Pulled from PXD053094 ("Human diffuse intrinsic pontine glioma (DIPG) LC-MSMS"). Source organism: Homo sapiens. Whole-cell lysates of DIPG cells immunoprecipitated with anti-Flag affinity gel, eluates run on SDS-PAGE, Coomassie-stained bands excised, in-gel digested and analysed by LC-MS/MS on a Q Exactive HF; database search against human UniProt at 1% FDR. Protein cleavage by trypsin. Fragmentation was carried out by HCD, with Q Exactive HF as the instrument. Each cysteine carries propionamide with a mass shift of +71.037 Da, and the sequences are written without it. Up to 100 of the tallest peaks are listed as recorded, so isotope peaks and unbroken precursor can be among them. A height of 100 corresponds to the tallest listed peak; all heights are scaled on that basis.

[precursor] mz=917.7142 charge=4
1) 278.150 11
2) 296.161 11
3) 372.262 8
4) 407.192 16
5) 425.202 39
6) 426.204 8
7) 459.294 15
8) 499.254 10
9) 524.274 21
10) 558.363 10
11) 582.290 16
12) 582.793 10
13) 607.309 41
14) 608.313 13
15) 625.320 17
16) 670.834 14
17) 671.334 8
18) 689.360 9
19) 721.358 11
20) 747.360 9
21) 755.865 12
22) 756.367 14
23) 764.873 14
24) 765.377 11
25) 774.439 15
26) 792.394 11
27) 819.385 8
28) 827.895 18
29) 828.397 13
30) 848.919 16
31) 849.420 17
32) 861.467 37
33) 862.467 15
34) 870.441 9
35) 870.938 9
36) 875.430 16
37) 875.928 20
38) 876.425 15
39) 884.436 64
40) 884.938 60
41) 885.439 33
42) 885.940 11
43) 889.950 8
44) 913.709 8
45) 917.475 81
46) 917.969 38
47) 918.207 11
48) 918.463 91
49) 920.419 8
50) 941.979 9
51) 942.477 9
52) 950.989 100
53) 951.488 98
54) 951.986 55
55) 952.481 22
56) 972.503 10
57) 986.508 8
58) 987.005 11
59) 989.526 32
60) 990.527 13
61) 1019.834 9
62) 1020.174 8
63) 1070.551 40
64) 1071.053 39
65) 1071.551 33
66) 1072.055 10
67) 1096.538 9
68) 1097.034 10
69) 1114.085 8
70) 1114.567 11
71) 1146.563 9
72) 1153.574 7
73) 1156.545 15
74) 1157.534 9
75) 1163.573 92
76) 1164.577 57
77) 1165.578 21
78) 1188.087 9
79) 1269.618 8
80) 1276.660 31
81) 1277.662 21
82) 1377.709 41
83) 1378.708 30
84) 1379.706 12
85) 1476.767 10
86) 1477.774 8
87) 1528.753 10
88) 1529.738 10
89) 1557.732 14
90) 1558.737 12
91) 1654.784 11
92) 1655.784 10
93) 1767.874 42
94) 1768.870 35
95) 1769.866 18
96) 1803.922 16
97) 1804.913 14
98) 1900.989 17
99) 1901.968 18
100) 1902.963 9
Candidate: LPSNSLGFTATHNTSPAAPPTEVTICQSSEVSKPK
How sure: 99%
Formula: C158H255N43O55S; Mass error: +2.1 ppm; Cleavages seen: 17 of 34; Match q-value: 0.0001; Protein: Regulation of nuclear pre-mRNA domain-containing protein 2 (RPRD2, Q5VT52); Location: 624-658; Measured neutral mass: 3666.828 Da
Fragment ions:
mz,ion
950.989,y17^2
951.488,y17^2+i
1163.573,y10
884.436,b18^2
884.938,b18^2+i
1164.577,y10+i
951.986,y17^2+2i
1767.874,b18
1377.709,y12
1070.551,y20^2
1071.053,y20^2+i
425.202,internal PPTE
861.467,y8
1768.870,b18+i
885.439,b18^2+2i
1071.551,y20^2+2i
989.526,y9
1276.660,y11
1378.708,y12+i
952.481,y17^2+3i
1277.662,y11+i
1165.578,y10+2i
524.274,internal PPTEV
875.928,b18-NH3^2
1769.866,b18+2i
849.420,b17^2+i
1900.989,y17
625.320,internal PPTEVT
848.919,b17^2
875.430,b18-H2O^2
1803.922,y16
582.290,y10^2
876.425,b18-NH3^2+i
774.439,y7
459.294,y4
862.467,y8+i
670.834,b13^2
1804.913,y16+i
764.873,b15^2
756.367,b15-NH3^2
990.527,y9+i
755.865,b15-H2O^2
1379.706,y12+2i
278.150,internal PPT-H2O
885.940,b18^2+3i
765.377,b15^2+i
987.005,y18^2+i
296.161,internal PPT
721.358,b14^2
972.503,y9-NH3
1476.767,y13
1528.753,b15
582.793,y10^2+i
1072.055,y20^2+3i
499.254,b5
558.363,y5
1097.034,b22^2+i
1146.563,y10-NH3
1096.538,b22^2
942.477,y17-H2O^2+i
941.979,y17-H2O^2
689.360,y12^2
1188.087,b24-NH3^2
372.262,y3
986.508,y18^2
1477.774,y13+i
671.334,b13^2+i
426.204,internal PPTE+i
1114.085,y21^2